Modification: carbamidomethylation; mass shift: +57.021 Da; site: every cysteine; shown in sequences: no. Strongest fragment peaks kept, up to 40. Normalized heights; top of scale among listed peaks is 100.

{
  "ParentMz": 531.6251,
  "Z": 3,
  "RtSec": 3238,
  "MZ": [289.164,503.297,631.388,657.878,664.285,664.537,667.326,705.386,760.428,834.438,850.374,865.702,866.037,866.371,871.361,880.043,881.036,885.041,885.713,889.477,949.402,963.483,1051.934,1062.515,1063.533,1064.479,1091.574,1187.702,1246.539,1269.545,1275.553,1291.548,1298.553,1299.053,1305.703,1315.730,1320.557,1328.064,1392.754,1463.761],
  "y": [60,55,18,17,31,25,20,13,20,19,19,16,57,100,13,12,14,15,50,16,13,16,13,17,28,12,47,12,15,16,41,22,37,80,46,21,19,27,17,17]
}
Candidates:
#1 FDQLLAEEKTISAK (secure)
Chemical formula: C71H117N17O24
Bond coverage: 8 of 13
Taxon: Homo sapiens
Interpreted peaks: 289.164 -> z3 | 503.297 -> z5 | 631.388 -> z6 | 657.878 -> z12++ | 705.386 -> c6 | 760.428 -> z7 | 834.438 -> c7 | 889.477 -> z8 | 963.483 -> c8 | 1091.574 -> c9 | 1305.703 -> c11 | 1392.754 -> c12 | 1463.761 -> c13

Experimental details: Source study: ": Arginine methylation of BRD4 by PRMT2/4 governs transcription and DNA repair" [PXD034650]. The sample was obtained from Homo sapiens. The proteins had been digested by trypsin. The fragmentation method was ETD, and the measurements were made on Orbitrap Fusion Lumos.